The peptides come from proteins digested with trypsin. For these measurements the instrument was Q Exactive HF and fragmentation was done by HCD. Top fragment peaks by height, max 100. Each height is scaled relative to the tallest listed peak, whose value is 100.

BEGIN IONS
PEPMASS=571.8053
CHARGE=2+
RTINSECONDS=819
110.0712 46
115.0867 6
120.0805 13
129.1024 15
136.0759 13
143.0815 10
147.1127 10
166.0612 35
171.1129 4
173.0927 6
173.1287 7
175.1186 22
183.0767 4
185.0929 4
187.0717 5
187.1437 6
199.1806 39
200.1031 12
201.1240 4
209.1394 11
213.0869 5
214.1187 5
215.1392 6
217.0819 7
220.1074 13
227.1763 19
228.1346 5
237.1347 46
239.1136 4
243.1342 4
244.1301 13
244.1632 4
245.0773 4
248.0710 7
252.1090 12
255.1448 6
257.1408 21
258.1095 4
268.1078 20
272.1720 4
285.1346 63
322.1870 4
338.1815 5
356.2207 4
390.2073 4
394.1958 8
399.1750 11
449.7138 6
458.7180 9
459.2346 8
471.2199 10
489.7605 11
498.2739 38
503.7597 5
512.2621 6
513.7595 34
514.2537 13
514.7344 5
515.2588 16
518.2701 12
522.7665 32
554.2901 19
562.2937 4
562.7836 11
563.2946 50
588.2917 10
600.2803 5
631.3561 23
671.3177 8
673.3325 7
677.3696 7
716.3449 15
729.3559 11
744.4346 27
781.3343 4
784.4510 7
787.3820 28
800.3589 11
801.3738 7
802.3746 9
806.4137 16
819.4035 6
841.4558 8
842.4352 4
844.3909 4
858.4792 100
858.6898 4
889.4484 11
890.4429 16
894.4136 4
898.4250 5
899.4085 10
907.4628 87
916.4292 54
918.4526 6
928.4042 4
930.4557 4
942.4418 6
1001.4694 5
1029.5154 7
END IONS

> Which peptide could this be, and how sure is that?
FHNLLQQSR
Estimated probability: 99%
Other possibilities: none in contention

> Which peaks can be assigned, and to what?
110.07 is H immonium | 120.08 is F immonium | 175.12 is y1 | 257.14 is a2 | 285.13 is b2 | 390.21 is y3 | 399.18 is b3 | 489.76 is y8-NH3²⁺ | 498.27 is y8²⁺ | 512.26 is b4 | 518.27 is y4 | 563.29 is p-NH3²⁺ | 631.36 is y5 | 744.43 is y6 | 841.46 is y7-NH3 | 858.48 is y7